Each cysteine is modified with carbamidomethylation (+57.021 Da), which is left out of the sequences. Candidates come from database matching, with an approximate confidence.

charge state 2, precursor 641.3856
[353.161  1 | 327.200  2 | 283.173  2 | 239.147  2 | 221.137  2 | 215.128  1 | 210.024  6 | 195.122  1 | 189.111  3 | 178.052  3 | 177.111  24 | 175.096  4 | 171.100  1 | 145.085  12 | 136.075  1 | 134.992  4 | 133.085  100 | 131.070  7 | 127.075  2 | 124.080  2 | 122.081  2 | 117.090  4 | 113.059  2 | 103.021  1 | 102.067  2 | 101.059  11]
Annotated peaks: no ion series assigned
Proposed peptide: no peptide assigned

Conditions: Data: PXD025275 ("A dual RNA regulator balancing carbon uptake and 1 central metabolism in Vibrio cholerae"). The sample was taken from Vibrio cholerae O1 biovar El Tor str. N16961. enzyme=trypsin. MS2 spectra: HCD, acquired on Q Exactive Plus.